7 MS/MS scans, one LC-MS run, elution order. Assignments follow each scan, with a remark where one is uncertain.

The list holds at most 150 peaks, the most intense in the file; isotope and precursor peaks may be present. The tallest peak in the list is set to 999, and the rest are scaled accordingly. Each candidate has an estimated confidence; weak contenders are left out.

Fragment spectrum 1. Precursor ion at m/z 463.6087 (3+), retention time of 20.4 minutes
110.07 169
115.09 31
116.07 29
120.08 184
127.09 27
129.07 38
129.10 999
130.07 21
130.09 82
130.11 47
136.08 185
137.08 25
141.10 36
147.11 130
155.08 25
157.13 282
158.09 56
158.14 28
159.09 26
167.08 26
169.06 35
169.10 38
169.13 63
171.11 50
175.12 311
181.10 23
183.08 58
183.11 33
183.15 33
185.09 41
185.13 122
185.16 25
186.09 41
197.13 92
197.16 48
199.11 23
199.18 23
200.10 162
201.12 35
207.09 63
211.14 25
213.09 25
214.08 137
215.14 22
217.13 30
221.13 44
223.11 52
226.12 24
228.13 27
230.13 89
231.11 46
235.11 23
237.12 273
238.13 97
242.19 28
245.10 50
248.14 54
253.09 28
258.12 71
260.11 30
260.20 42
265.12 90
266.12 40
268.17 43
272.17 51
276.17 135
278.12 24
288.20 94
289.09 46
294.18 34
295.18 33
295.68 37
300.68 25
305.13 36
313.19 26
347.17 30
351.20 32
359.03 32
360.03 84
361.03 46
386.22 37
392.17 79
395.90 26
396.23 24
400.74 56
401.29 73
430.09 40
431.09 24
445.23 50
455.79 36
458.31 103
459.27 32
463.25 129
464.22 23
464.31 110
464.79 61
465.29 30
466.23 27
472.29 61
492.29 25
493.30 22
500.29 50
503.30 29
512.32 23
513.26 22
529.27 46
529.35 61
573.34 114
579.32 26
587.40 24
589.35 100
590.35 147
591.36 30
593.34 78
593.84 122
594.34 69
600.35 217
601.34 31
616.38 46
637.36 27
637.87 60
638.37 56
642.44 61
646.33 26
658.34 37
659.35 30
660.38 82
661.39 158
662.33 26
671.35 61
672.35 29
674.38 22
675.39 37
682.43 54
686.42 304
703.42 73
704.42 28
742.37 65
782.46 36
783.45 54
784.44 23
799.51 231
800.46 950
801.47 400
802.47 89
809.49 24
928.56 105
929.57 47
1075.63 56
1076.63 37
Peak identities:
- y1 +R, 175.12
- y2 +L, 288.20
- y3 +I, 401.29
- y4 +Q, 529.35
- y5 +S, 616.38
- y6 +S, 703.42
- y7 +P, 800.46
- y7++, 400.74
- y8 +K, 928.56
- y9 +F, 1075.63
- y11++ +AQ, 637.87
- b2 +LA, 185.13
- b3 +Q, 313.19
- y1-NH3, 158.09
- y4-NH3, 512.32
- y7-H2O, 782.46
- y10-H2O++, 593.34
- y10-NH3++, 593.84
- b3-H2O, 295.18
- a2, 157.13
- AQF internal, 347.17
- immonium F, 120.08
- a2 isotope, 158.14
- y10-NH3++ isotope, 594.34
- y11++ isotope, 638.37
- y6 isotope, 704.42
- y7 isotope, 801.47
- y7 2nd isotope, 802.47
- y8 isotope, 929.57
- y9 isotope, 1076.63
Likeliest peptide: LAQFKPSSQILR isolated at M+1
Estimated confidence: confident
Mods: none
Monoisotopic mass: 1386.7983 Da
Cleavages seen: 11 of 11
Residues the ladder does not order: none

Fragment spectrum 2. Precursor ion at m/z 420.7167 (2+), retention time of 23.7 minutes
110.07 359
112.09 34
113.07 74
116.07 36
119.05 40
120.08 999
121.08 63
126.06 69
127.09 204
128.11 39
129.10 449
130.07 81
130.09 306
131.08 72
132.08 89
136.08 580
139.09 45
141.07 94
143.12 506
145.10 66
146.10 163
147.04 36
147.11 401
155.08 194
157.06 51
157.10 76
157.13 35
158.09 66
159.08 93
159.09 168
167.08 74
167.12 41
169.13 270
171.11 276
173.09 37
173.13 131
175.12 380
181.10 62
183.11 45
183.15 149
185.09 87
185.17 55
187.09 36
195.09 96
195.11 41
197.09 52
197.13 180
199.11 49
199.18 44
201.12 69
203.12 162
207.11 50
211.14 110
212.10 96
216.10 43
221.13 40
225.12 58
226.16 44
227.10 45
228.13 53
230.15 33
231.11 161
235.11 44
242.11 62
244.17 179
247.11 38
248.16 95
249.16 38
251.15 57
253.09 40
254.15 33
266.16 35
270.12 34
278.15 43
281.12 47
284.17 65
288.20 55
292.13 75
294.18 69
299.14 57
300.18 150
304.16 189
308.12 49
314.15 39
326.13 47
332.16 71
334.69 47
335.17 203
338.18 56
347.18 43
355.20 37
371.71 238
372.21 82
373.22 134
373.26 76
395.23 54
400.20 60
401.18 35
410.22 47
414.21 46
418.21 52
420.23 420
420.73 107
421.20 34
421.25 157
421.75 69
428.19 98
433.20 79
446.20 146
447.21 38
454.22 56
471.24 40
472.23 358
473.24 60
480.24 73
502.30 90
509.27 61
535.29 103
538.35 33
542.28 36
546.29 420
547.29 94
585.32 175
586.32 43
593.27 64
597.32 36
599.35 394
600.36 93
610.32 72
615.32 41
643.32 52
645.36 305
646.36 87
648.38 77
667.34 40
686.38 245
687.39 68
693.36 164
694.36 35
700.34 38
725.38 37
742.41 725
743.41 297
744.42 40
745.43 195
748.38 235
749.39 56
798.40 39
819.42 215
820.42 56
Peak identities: none
Likeliest peptide: no peptide assigned

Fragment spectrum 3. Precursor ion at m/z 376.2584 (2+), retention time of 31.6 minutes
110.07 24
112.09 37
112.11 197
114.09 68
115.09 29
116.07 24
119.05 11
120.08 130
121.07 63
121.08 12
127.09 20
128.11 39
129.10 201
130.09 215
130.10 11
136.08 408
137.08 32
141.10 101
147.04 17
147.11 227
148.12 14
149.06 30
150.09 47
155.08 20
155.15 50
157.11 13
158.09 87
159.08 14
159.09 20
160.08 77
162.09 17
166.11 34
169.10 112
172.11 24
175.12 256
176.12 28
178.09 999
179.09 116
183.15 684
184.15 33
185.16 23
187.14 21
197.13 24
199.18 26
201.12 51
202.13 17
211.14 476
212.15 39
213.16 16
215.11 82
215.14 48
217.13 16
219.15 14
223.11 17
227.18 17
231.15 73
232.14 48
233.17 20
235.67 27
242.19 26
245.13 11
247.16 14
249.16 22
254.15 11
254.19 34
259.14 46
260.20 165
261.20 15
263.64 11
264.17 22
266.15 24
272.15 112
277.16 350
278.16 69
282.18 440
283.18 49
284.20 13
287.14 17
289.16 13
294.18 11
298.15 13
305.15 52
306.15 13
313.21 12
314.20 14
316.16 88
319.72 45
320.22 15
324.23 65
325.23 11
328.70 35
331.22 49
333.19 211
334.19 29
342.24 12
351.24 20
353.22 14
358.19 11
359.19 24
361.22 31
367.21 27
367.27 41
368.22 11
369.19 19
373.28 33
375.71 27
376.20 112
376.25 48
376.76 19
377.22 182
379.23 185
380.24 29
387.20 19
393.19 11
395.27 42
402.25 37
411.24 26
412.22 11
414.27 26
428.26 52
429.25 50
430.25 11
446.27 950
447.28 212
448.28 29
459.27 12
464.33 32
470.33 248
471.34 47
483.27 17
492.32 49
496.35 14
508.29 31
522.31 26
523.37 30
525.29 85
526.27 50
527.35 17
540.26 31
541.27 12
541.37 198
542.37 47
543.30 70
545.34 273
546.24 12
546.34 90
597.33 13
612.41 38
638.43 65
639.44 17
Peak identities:
- y1 +K, 147.11
- y2 +L, 260.20
- y3 +L, 373.28
- y4 +P, 470.33
- y4++, 235.67
- y5 +A, 541.37
- y6 +A, 612.41
- b2 +(+26)-LA, 211.14
- b3 +A, 282.18
- b4 +P, 379.23
- b5 +L, 492.32
- y1-H2O, 129.10
- y1-NH3, 130.09
- y2-H2O, 242.19
- b3-H2O, 264.17
- b4-H2O, 361.22
- a1, 112.11
- a2, 183.15
- a3, 254.19
- a5, 464.33
- PLL internal, 324.23
- AAPL internal, 353.22
- APLL internal, 395.27
- y1 isotope, 148.12
- a2 isotope, 184.15
- b2 isotope, 212.15
- y2 isotope, 261.20
- b3 isotope, 283.18
- b4 isotope, 380.24
- y4 isotope, 471.34
- y5 isotope, 542.37
Likeliest peptide: (+26)-LAAPLLK
Estimated confidence: fairly confident
Mods: an acetaldehyde adduct on the N-terminus
Monoisotopic mass: 750.5004 Da
Cleavages seen: 6 of 6
Residues the ladder does not order: none

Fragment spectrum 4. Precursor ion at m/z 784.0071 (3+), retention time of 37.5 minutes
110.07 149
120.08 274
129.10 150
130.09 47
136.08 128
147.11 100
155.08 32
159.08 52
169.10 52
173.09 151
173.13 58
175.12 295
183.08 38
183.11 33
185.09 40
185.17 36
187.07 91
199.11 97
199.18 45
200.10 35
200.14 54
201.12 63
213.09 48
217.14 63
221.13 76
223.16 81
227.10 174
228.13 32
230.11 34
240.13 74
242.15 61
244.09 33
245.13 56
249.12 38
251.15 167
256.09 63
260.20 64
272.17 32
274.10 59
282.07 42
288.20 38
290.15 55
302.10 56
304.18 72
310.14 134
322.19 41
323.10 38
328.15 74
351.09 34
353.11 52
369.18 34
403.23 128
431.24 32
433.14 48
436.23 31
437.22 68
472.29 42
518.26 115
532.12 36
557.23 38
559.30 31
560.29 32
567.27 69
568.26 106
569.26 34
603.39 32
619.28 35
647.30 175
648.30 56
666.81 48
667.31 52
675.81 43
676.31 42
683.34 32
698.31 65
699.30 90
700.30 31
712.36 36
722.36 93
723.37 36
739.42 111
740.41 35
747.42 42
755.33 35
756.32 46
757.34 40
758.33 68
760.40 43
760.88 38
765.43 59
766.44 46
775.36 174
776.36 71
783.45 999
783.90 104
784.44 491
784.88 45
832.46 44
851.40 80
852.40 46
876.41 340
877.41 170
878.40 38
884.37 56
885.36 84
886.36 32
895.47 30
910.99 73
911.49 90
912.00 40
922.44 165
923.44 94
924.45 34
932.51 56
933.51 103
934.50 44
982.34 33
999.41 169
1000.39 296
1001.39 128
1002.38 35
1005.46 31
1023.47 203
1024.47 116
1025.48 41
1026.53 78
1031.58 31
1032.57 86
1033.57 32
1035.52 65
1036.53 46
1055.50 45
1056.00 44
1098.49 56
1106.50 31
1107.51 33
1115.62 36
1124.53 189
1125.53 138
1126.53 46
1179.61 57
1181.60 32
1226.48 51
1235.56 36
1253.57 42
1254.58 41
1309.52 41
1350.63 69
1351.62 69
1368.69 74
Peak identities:
- y1 +R, 175.12
- y2 +D, 290.15
- y3 +I, 403.23
- y4 +D, 518.26
- y5 +E, 647.30
- y6 +Q, 775.36
- y7 +T, 876.41
- y8 +F, 1023.47
- y9 +T, 1124.53
- y10 +E, 1253.57
- y11 +P, 1350.63
- y11++, 675.81
- b2 +HL, 251.15
- b3 +A, 322.19
- b4 +N(deam), 437.22
- b5 +M, 568.26
- b6 +M, 699.30
- b7 +G, 756.32
- b8 +E, 885.36
- b9 +D, 1000.39
- b11 +PE, 1226.48
- y6-NH3, 758.33
- y8-H2O, 1005.46
- y9-H2O, 1106.50
- y9-NH3, 1107.51
- y10-H2O, 1235.56
- y11-H2O++, 666.81
- y11-NH3++, 667.31
- b3-H2O, 304.18
- b12-H2O, 1309.52
- a2, 223.16
- AN(deam)-CO internal, 159.08
- DP-CO internal, 185.09
- AN(deam) internal, 187.07
- PE-CO internal, 199.11
- DP internal, 213.09
- TF-CO internal, 221.13
- PE internal, 227.10
- TQ internal, 230.11
- TF internal, 249.12
- GED internal, 302.10
- PET-H2O internal, 310.14
- PET internal, 328.15
- MGED internal, 433.14
- immonium H, 110.07
- immonium F, 120.08
- b5 isotope, 569.26
- y5 isotope, 648.30
- y11++ isotope, 676.31
- b6 isotope, 700.30
- y7 isotope, 877.41
- b8 isotope, 886.36
- b9 isotope, 1001.39
- y8 isotope, 1024.47
- y8 2nd isotope, 1025.48
- y9 isotope, 1125.53
- y9 2nd isotope, 1126.53
- y10 isotope, 1254.58
- y11 isotope, 1351.62
Likeliest peptide: HLAN(deam)MMGEDPETFTQEDIDR
Estimated confidence: confident
Mods: deamidation on N4
Monoisotopic mass: 2348.9889 Da
Cleavages seen: 18 of 19
Residues the ladder does not order: H1-L2

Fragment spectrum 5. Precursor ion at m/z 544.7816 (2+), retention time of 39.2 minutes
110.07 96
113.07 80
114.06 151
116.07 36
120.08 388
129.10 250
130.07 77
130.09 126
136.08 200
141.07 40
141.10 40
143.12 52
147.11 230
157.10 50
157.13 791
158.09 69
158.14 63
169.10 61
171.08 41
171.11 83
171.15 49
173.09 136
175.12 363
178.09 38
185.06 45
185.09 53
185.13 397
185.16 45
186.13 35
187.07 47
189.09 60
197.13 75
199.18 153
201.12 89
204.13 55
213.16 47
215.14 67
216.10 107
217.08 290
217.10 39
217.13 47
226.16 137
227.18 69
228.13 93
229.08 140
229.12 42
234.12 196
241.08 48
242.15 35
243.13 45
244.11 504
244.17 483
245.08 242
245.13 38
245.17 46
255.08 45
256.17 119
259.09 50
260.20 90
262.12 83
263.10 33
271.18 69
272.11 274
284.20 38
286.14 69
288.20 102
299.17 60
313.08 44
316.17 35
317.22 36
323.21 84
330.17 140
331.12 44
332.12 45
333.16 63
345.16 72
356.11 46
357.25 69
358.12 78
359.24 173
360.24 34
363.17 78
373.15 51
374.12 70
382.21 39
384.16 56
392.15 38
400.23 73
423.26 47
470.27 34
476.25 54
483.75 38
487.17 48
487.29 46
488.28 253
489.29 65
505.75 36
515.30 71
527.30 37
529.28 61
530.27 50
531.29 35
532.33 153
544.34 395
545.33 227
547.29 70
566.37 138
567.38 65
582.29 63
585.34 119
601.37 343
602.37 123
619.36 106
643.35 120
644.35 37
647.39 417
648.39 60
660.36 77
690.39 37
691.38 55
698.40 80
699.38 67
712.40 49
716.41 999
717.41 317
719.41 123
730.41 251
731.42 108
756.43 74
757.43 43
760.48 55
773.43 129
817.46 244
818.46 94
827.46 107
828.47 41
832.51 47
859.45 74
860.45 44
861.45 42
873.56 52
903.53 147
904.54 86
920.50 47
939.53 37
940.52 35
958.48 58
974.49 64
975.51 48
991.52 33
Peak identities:
- y1 +R, 175.12
- y2 +L, 288.20
- y4 +PF, 532.33
- y5 +S, 619.36
- y6 +P, 716.41
- y7 +T, 817.46
- b1 +(+26)-N, 141.07
- b2 +M, 272.11
- b3 +T, 373.15
- y1-NH3, 158.09
- y2-NH3, 271.18
- y4-NH3, 515.30
- y6-H2O, 698.40
- y6-NH3, 699.38
- y7-H2O++, 400.23
- b2-NH3, 255.08
- a1, 113.07
- a2, 244.11
- a3, 345.16
- immonium F, 120.08
- y6 isotope, 717.41
- y7 isotope, 818.46
Likeliest peptide: (+26)-NMTPSPFLR
Estimated confidence: fairly confident
Mods: an acetaldehyde adduct on the N-terminus
Monoisotopic mass: 1087.5485 Da
Cleavages seen: 7 of 8
Residues the ladder does not order: P6-F7

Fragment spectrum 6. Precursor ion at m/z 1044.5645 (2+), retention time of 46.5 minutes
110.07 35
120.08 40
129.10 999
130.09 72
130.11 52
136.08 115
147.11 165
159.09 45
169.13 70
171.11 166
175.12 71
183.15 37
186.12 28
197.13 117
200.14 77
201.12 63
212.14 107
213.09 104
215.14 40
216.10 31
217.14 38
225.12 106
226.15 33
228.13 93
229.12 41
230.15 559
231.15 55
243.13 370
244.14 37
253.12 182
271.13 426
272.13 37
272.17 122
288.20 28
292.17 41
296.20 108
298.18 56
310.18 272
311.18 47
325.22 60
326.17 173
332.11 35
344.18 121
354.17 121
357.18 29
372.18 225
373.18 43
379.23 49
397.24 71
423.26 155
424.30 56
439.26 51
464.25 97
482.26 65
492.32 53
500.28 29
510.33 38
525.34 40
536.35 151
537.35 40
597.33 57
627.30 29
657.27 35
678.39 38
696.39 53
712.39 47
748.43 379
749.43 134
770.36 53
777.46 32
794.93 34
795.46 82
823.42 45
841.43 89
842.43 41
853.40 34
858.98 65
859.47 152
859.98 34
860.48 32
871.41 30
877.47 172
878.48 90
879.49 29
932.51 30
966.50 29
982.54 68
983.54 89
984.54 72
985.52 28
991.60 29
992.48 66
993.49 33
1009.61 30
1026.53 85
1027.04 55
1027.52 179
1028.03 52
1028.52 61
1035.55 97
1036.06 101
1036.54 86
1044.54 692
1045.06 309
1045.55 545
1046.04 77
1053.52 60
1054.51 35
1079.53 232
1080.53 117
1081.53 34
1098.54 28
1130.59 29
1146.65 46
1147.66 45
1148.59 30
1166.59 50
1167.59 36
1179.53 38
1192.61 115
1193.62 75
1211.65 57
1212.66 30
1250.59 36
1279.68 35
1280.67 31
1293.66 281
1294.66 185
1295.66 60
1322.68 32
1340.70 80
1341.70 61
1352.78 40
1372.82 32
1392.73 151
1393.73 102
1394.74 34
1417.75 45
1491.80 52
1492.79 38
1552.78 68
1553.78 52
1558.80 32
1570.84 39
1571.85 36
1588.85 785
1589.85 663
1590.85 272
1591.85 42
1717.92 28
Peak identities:
- y1 +K, 147.11
- y2 +Y, 310.18
- y3 +L, 423.26
- y4 +I, 536.35
- y6 +PD, 748.43
- y7 +E, 877.47
- y9 +SD, 1079.53
- y10 +I, 1192.61
- y11 +T, 1293.66
- y12 +V, 1392.73
- y13 +V, 1491.80
- y14 +P, 1588.85
- y14++, 794.93
- y15++ +K, 858.98
- b2 +(ac)-DL, 271.13
- b3 +T, 372.18
- b4 +K, 500.28
- b5 +P, 597.33
- b6 +V, 696.39
- b7 +V, 795.46
- b11, 1211.65
- b12 +E, 1340.70
- b14 +PD, 1552.78
- y1-H2O, 129.10
- y1-NH3, 130.09
- y2-H2O, 292.17
- y14-H2O, 1570.84
- b2-H2O, 253.12
- b3-H2O, 354.17
- b4-H2O, 482.26
- b6-H2O, 678.39
- b7-H2O, 777.46
- b12-H2O, 1322.68
- a2, 243.13
- a3, 344.18
- p-H2O++, 1035.55
- PV-CO internal, 169.13
- PV internal, 197.13
- VT internal, 201.12
- TK-H2O internal, 212.14
- PD internal, 213.09
- LT internal, 215.14
- KP internal, 226.15
- DI internal, 229.12
- TK internal, 230.15
- PVV internal, 296.20
- KPV internal, 325.22
- PDI internal, 326.17
- SDE internal, 332.11
- PVVT internal, 397.24
- PDIL internal, 439.26
- PVVTI internal, 510.33
- immonium Y, 136.08
- y1-H2O isotope, 130.11
- TK internal isotope, 231.15
- a2 isotope, 244.14
- b2 isotope, 272.13
- b3 isotope, 373.18
- y4 isotope, 537.35
- y6 isotope, 749.43
- p-H2O++ isotope, 1036.06
- y9 isotope, 1080.53
- y9 2nd isotope, 1081.53
- y10 isotope, 1193.62
- b11 isotope, 1212.66
- y11 isotope, 1294.66
- y11 2nd isotope, 1295.66
- b12 isotope, 1341.70
- y12 isotope, 1393.73
- y12 2nd isotope, 1394.74
- b14 isotope, 1553.78
- y14-H2O isotope, 1571.85
- y14 isotope, 1589.85
- y14 2nd isotope, 1590.85
- y14 3rd isotope, 1591.85
Likeliest peptide: (ac)-DLTKPVVTISDEPDILYK
Estimated confidence: leaning

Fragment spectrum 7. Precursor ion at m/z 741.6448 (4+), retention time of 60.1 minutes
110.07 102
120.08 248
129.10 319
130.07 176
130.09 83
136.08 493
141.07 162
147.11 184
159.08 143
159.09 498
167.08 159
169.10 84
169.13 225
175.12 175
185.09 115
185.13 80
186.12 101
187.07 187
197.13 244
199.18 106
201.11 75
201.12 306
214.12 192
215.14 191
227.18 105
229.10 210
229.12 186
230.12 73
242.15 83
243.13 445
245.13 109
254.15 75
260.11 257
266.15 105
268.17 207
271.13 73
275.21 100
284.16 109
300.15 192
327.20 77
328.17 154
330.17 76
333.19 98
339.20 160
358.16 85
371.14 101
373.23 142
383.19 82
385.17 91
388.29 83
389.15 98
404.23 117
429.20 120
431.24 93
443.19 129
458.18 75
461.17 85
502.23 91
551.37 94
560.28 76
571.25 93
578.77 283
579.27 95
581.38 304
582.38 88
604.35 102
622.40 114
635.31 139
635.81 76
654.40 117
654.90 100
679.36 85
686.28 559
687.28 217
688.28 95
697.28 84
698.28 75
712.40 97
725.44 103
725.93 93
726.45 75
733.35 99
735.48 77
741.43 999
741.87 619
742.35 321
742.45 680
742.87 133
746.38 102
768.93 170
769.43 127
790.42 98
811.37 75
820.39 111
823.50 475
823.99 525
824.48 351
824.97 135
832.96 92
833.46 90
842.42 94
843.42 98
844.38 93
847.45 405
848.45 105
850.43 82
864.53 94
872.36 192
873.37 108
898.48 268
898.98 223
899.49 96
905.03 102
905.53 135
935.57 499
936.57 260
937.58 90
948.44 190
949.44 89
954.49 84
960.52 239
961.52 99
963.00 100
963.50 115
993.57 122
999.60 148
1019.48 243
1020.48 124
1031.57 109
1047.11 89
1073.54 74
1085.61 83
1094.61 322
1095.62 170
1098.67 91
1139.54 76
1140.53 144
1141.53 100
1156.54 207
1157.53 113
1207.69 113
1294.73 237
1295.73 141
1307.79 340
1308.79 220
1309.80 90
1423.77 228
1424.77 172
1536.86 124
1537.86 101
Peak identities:
- y1 +R, 175.12
- y3++ +PV, 186.12
- y5 +PL, 581.38
- y9, 935.57
- y12 +PFK, 1307.79
- y12++, 654.40
- y14++ +AA, 725.44
- y16++ +PV, 823.50
- y17++ +Y, 905.03
- b2 +(+26)-MA, 229.10
- b3 +V, 328.17
- b4 +D, 443.19
- b5 +Q, 571.25
- b6 +D, 686.28
- b7 +W, 872.36
- a1, 130.07
- a2, 201.11
- VAA internal, 242.15
- PSV-H2O internal, 266.15
- PVA internal, 268.17
- PSV internal, 284.16
- PVAA internal, 339.20
- immonium F, 120.08
- immonium Y, 136.08
- immonium W, 159.09
- y5 isotope, 582.38
- y12++ isotope, 654.90
- b6 isotope, 687.28
- b6 2nd isotope, 688.28
- y16++ isotope, 823.99
- b7 isotope, 873.37
- y17++ isotope, 905.53
- y9 isotope, 936.57
- y9 2nd isotope, 937.58
- y12 isotope, 1308.79
- y12 2nd isotope, 1309.80
Likeliest peptide: (+26)-MAVDQDWPSVYPVAAPFKPSAVPLPVR
Estimated confidence: fairly confident
Mods: an acetaldehyde adduct on the N-terminus
Monoisotopic mass: 2962.5415 Da
Cleavages seen: 14 of 26
Residues the ladder does not order: M1-A2, P8-V10, P12-V13, P16-K18, P19-V22, P23-L24, P25-V26

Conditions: The material is from Homo sapiens. Experimental condition: strain: HEK293T; material: cells; treatment: bait: NME4. The peptides result from digestion with trypsin. Data were collected with HCD fragmentation on Q Exactive HF.